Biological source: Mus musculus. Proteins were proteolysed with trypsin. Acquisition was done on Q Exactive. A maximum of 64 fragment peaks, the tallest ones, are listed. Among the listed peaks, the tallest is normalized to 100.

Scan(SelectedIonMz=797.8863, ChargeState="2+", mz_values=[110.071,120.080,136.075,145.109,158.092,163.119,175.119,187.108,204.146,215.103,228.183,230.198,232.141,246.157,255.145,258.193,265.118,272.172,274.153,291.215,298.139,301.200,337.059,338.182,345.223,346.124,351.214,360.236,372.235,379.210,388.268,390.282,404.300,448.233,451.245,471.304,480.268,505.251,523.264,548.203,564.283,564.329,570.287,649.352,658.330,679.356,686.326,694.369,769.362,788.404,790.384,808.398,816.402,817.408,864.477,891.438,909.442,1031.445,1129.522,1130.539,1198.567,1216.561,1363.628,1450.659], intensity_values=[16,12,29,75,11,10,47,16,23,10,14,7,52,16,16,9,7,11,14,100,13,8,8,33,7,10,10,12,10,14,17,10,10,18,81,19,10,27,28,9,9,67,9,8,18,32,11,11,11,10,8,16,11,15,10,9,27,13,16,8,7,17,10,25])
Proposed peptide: [iTRAQ4plex]-SFSGYTEDLC[Carbamidomethyl]K[iTRAQ4plex]
Est. probability: 99%
Mods: an iTRAQ 4-plex tag on the N-terminus, carbamidomethylation on C10 and an iTRAQ 4-plex tag on K11
Theoretical neutral mass: 1593.7588 Da
Mass error: -0.5 ppm
Intensity explained: 60%
Neutral mass: 1593.758 Da
Annotated peaks: y1 at 291.22, y2 at 451.25, whole tag at 145.11, y3 at 564.33, b1 at 232.14, y4 at 679.36, immonium Y at 136.08, b4 at 523.26, b4-18 at 505.25, y6 at 909.44, a1 at 204.15, a5 at 658.33, b3-18 at 448.23, y9 at 1216.56, y5 at 808.40, y8 at 1129.52, b2 at 379.21, b8 at 1031.45, immonium F at 120.08, b5 at 686.33, b6-18 at 769.36, int(TED) at 346.12, y10 at 1363.63, a2 at 351.21, y6-18 at 891.44, y5-18 at 790.38, int(YT) at 265.12